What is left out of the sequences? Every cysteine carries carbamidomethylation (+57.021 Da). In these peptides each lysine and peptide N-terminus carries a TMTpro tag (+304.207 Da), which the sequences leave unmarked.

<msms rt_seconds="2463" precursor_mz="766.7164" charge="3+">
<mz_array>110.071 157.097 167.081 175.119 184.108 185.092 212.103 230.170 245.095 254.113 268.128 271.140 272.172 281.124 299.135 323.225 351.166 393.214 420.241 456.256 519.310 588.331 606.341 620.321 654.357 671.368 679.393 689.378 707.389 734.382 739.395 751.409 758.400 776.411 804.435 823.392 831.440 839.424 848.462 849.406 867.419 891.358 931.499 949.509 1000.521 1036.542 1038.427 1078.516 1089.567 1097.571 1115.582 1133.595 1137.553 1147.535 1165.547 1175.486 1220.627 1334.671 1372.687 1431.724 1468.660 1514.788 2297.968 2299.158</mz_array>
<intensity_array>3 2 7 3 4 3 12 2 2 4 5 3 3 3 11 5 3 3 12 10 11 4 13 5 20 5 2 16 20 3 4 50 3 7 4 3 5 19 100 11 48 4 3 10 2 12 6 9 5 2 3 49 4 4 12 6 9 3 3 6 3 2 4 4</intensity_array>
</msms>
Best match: DVSTCPNSPSTPPPTPSPR (prob. 99%)
PTMs: only the fixed ones
Formula: C91[13C]7H157N25[15N]2O34S
Theoretical neutral mass: 2297.1283 Da
Precursor error: -0.4 ppm
Intensity explained: 84%
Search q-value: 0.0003
Precursor neutral mass: 2297.127 Da
Assigned peaks: 175.119 y(1) +R; 272.172 y(2) +P; 456.256 y(4) +PS; 654.357 y(6) +PT; 751.409 y(7) +P; 848.462 y(8) +P; 949.509 y(9) +T; 1036.542 y(10) +S; 1133.595 y(11) +P; 1220.627 y(12) +S; 1334.671 y(13) +N; 1431.724 y(14) +P; 420.241 b(1) +D; 519.310 b(2) +V; 606.341 b(3) +S; 707.389 b(4) +T; 867.419 b(5) +C; 1078.516 b(7) +PN; 1165.547 b(8) +S; 734.382 y(7)-NH3; 831.440 y(8)-NH3; 931.499 y(9)-H2O; 1115.582 y(11)-H2O; 588.331 b(3)-H2O; 689.378 b(4)-H2O; 849.406 b(5)-H2O; 1147.535 b(8)-H2O; 679.393 a(4); 839.424 a(5); 1137.553 a(8); 157.097 internal SP-CO; 167.081 internal SP-H2O; 184.108 internal PN-CO; 185.092 internal SP; 212.103 internal PN; 281.124 internal PNS-H2O; 299.135 internal PNS; 393.214 internal TPPP

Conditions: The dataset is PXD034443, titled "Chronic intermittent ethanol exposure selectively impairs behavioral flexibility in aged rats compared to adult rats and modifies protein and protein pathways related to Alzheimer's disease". Biological source: Rattus norvegicus. The sample: material: hippocampus; time: aged (70 weeks old at start); tmt mix: ethanol gavage and water gavage rats; fraction: 15. The sample was digested using trypsin. Source instrument: Q Exactive HF.